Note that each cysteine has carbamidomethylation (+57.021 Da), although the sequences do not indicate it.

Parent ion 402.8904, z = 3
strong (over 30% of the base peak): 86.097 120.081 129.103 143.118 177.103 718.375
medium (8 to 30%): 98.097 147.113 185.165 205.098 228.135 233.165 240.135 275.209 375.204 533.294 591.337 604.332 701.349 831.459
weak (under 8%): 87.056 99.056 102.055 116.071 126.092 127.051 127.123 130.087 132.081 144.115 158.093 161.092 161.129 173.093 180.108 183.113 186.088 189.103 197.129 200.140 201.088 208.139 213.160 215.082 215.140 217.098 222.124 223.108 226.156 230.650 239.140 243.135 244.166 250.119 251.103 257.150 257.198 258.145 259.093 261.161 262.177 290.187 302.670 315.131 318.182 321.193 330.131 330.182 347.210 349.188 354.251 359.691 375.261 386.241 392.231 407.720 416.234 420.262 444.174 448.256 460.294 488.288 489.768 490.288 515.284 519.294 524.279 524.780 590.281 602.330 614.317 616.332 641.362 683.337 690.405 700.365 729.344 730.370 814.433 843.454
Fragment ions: y1 +K = 147.113, y2 +N = 261.161, y3 +N = 375.204, y4 +L = 488.288, y5 +N = 602.330, b2 +(ac)-KS = 258.145, y1-H2O = 129.103, y1-NH3 = 130.087, b2-H2O = 240.135, b6-H2O = 701.349, b7-H2O = 814.433, b7-H2O^2 = 407.720, a1 = 143.118, immonium L/I = 86.097, immonium N = 87.056, immonium F = 120.081
Proposed sequence: (ac)-KSISFNLNNK (prob. 90%)
Formula: C53H87N15O17 | Mass error: +7.4 ppm | Share of listed intensity explained: 39% | Observed mass: 1205.649 Da

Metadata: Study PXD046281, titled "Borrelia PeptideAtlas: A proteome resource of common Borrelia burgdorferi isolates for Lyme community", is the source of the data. organism=Borreliella burgdorferi. Recorded for this sample: run type: fraction series; strain: B31-5A4; extract: total proteome, high pH reversed-phase fractionation; fraction: fraction 13.